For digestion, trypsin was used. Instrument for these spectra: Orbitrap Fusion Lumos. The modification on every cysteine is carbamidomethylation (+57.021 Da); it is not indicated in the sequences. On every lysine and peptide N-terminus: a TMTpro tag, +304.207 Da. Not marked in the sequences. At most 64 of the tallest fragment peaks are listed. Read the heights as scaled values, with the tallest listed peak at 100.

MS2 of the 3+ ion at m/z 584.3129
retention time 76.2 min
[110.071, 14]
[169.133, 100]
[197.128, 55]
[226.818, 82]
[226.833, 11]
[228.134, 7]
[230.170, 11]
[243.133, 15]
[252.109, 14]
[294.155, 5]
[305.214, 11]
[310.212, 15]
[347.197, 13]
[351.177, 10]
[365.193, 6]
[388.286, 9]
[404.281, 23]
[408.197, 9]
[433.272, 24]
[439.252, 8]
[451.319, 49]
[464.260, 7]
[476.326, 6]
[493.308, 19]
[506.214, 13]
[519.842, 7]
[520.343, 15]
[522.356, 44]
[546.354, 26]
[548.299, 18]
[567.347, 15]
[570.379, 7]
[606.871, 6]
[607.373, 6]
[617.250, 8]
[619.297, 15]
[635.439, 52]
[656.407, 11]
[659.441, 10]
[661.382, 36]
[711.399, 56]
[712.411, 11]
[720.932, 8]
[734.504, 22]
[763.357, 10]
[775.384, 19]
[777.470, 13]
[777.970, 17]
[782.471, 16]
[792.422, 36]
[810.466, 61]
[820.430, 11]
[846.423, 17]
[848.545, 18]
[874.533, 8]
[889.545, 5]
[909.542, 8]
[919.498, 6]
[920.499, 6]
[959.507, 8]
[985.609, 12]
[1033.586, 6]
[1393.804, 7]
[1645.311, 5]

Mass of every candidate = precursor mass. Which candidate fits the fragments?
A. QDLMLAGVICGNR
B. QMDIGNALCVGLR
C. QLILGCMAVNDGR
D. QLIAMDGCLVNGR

A, peptide QDLMLAGVICGNR.

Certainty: 99%
Annotation: 661.382 b3, 792.422 b4, 433.272 b1, 775.384 y7, 548.299 b2, 846.423 y8, 619.297 y5, 506.214 y4, 305.214 cleaved tag, 351.177 y6-NH3++, 959.507 y9